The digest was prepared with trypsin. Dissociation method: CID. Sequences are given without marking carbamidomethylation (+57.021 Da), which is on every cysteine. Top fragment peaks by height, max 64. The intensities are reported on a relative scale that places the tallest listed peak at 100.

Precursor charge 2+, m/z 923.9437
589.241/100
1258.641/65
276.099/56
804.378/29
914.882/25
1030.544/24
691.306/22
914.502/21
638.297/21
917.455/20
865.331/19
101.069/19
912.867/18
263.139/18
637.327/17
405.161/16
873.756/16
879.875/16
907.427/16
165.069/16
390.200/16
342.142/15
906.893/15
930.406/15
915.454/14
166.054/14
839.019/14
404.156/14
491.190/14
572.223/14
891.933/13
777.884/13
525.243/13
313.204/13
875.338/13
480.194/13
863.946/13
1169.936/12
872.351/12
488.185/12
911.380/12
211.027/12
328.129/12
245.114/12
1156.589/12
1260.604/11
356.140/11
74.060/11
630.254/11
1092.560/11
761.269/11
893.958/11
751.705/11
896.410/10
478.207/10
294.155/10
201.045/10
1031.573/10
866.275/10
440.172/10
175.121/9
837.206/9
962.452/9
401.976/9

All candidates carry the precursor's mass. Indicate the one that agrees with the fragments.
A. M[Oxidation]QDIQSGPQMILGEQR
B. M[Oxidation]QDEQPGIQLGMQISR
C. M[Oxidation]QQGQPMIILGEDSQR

C = M[Oxidation]QQGQPMIILGEDSQR. Matched ions (b and y): 2 for A, 2 for B and 11 for C.

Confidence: 0.99
Marked peaks:
y1 175.121
y3 390.200
y6 691.306
y7 804.378
y8 917.455
y9 1030.544
y11 1258.641
b2 276.099
b3 404.156
b5 589.241
b8 930.406
b10 1156.589
y14-NH3²⁺ 777.884
b5-NH3 572.223
prec-CH4SO²⁺ 891.933
immonium Q 101.069